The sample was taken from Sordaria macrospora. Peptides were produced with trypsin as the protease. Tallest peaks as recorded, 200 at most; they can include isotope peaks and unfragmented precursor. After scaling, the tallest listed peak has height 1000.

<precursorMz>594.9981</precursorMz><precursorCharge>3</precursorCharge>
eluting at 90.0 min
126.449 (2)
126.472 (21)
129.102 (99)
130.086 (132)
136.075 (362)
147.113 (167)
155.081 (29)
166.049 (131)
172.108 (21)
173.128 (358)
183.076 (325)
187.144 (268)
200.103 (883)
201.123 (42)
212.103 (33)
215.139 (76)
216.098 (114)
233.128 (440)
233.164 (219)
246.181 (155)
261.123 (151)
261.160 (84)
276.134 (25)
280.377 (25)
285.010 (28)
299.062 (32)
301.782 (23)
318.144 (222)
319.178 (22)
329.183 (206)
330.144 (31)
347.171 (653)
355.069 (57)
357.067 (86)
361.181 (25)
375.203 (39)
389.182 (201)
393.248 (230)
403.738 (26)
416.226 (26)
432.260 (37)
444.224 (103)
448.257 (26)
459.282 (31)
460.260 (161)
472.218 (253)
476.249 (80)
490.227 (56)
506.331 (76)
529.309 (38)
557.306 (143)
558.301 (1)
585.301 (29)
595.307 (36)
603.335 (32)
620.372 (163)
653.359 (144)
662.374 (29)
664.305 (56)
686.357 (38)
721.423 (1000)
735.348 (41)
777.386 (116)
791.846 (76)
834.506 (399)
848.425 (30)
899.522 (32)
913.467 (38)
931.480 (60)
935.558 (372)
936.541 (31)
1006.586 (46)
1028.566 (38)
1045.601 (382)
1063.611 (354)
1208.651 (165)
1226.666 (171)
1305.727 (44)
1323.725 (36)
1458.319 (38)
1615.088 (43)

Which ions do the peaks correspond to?
m/z 147.113: y1 +K
m/z 246.181: y2 +V
m/z 393.248: y3 +F
m/z 506.331: y4 +L
m/z 620.372: y5 +N
m/z 721.423: y6 +T
m/z 834.506: y7 +L
m/z 935.558: y8 +T
m/z 1006.586: y9 +A
m/z 1063.611: y10 +G
m/z 1226.666: y11 +Y
m/z 1323.725: y12 +P
m/z 662.374: y12^2
m/z 200.103: b2 +AQ
m/z 347.171: b3 +F
m/z 460.260: b4 +I
m/z 557.306: b5 +P
m/z 777.386: b7 +YG
m/z 848.425: b8 +A
m/z 129.102: y1-H2O
m/z 130.086: y1-NH3
m/z 1045.601: y10-H2O
m/z 1208.651: y11-H2O
m/z 1305.727: y12-H2O
m/z 653.359: y12-H2O^2
m/z 183.076: b2-NH3
m/z 330.144: b3-NH3
m/z 172.108: a2
m/z 319.178: a3
m/z 432.260: a4
m/z 529.309: a5
m/z 187.144: int. TL-CO
m/z 215.139: int. TL
m/z 216.098: int. TN
m/z 233.128: int. PY-CO
m/z 233.164: int. FI-CO
m/z 261.123: int. PY
m/z 261.160: int. FI
m/z 276.134: int. QF
m/z 318.144: int. PYG
m/z 329.183: int. LTN
m/z 375.203: int. NLF
m/z 389.182: int. PYGA
m/z 476.249: int. TNLF
m/z 490.227: int. PYGAT
m/z 136.075: Y immonium

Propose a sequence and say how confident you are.
AQFIPYGATLTNLFVK
Confidence: 99%

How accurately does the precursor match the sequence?
Calculation gives m/z 594.9978, hence an error of +0.5 ppm.